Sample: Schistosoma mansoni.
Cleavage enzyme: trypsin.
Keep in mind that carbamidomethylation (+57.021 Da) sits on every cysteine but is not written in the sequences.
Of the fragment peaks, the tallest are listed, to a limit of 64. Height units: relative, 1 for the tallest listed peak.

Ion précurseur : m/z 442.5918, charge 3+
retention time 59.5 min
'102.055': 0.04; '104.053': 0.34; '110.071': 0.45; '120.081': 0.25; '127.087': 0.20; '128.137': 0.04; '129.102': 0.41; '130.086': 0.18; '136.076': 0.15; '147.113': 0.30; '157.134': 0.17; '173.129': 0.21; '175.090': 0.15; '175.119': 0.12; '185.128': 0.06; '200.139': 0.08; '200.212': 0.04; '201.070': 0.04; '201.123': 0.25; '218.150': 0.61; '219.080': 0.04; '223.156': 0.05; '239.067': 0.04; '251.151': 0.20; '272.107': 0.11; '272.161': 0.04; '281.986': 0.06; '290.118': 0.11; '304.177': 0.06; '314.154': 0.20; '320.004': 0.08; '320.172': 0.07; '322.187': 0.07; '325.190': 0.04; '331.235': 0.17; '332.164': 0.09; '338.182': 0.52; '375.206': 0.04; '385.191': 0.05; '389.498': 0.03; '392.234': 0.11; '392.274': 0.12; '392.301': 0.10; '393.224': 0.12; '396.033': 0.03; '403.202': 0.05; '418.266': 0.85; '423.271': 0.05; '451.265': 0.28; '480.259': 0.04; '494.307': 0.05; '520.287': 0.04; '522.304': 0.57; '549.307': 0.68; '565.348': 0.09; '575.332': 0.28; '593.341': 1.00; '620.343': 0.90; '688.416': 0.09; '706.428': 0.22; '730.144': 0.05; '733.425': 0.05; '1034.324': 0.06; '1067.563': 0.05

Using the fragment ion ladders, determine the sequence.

Precursor (3+) at m/z 442.5918: neutral mass 1324.754 Da.

y fragments, read from the C-terminus, starting with one water and one proton (19.018):
y1 147.113: +128.095 = K
y2 218.150: +71.037 = A
y3 331.235: +113.085 = L/I
y4 418.266: +87.031 = S
y5 549.307: +131.041 = M
y6 620.343: +71.036 = A
y7 733.425: +113.082 = L/I
From the last y ion to the intact peptide (MH+): 592.34 = a gap (residues unknown)

b-ion ladder, read starting at the N-terminus, from a single proton (1.007):
b2 201.123: +200.116 = tentatively L/I + S, or T + V, order unknown
b3 338.182: +137.059 = H
b4 451.265: +113.083 = L/I
b5 522.304: +71.039 = A
b6 593.341: +71.037 = A
b7 706.428: +113.087 = L/I

So far the sequence reads [gap 200.116]HLAALAMSLAK, with masses in place of the unread parts. Leu and Ile weigh the same, so both are written L.

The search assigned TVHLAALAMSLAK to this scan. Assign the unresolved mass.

Gap 200.116 -> TV (200.116)
Its calculated mass is 1324.754 Da, and the precursor gives 1324.754.

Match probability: 99%
Annotation:
- 104.05: immonium M
- 110.07: immonium H
- 129.10: y1-H2O
- 130.09: y1-NH3
- 147.11: y1
- 157.13: LA-CO internal
- 173.13: a2
- 185.13: LA internal
- 200.14: y2-H2O
- 201.07: MS-H2O internal
- 201.12: b2
- 218.15: y2
- 219.08: MS internal
- 223.16: HL-CO internal
- 251.15: HL internal
- 272.11: AMS-H2O internal
- 272.16: SLA internal
- 290.12: AMS internal
- 314.15: MSL-H2O internal
- 320.17: b3-H2O
- 322.19: HLA internal
- 331.24: y3
- 332.16: MSL internal
- 338.18: b3
- 393.22: HLAA internal
- 403.20: LAMS internal
- 418.27: y4
- 423.27: a4
- 451.27: b4
- 494.31: a5
- 522.30: b5
- 549.31: y5
- 565.35: a6
- 575.33: b6-H2O
- 593.34: b6
- 620.34: y6
- 688.42: b7-H2O
- 706.43: b7
- 733.43: y7